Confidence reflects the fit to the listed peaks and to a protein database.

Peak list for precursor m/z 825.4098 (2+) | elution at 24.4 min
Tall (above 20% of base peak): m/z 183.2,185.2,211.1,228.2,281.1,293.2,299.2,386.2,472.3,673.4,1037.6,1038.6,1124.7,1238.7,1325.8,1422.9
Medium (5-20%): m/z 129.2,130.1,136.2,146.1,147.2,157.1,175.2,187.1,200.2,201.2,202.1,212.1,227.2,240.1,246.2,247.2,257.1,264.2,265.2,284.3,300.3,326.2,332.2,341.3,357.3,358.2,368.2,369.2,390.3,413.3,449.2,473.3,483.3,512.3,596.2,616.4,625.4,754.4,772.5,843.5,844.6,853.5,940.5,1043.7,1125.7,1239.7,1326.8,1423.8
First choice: LNPSNSPSVELSSYR (almost certain)
PTMs: none
Elemental formula: C70H112N20O26
Theoretical neutral mass: 1648.8057 Da
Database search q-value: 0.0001
Neutral mass: 1648.805 Da
Order taken from the database: L1-N2, S12-Y14
Explained peaks: Imm-Y = 136.2, y1-H2O = 157.1, y1 = 175.2, a2 = 200.2, b2-NH3 = 211.1, b2 = 228.2, y4 = 512.3, y5 = 625.4, y6 = 754.4, y7 = 853.5, y8 = 940.5, y9 = 1037.6, y9 M+1 = 1038.6, y10 = 1124.7, y10 M+1 = 1125.7, y11 = 1238.7, y11 M+1 = 1239.7, y12 = 1325.8, y12 M+1 = 1326.8, y13 = 1422.9, y13 M+1 = 1423.8

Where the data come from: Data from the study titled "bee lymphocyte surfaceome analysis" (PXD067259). This one is from Apis mellifera. The sample: material: hemocytes; extract: cell-surface tryptic shaving peptides. Digestion protease: trypsin. Instrument: Orbitrap Exploris 240; fragmentation: HCD. Fragment tolerance: 0.5 m/z.